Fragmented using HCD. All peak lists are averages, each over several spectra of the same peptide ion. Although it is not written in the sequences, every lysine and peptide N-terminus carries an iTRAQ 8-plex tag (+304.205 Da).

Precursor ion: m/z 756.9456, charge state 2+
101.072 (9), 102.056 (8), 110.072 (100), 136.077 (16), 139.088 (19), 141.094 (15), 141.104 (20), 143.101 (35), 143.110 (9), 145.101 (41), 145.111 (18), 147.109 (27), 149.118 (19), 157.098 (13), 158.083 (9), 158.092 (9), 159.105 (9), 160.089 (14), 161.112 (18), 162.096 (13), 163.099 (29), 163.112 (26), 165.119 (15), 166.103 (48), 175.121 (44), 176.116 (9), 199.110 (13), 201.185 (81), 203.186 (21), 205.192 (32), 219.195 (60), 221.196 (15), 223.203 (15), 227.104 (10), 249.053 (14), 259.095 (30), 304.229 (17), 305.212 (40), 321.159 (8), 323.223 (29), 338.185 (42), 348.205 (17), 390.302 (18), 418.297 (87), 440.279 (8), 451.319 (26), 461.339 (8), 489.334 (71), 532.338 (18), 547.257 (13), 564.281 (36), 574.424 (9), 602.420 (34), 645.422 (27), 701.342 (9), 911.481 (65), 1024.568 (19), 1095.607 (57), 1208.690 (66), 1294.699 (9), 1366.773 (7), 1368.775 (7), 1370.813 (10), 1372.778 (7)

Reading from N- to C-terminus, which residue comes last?
Arginine, symbol R.

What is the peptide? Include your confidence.
LALPLHPEYR [almost certain, 99%]

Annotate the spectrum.
110.072  Imm-H
418.297  b1
489.334  b2
911.481  y7
1095.607  y9
175.121  y1
338.185  y2
305.212  cleaved tag
564.281  y4
602.420  b3
1024.568  y8
390.302  a1
348.205  PLH internal
136.077  Imm-Y
547.257  y4-NH3
701.342  y5
158.092  y1-NH3
574.424  a3
321.159  y2-NH3
461.339  a2
102.056  Imm-E

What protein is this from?
Respiratory nitrate reductase 2 beta chain (narY, P19318), residues 338 to 347; number of other genes with the same peptide: 1.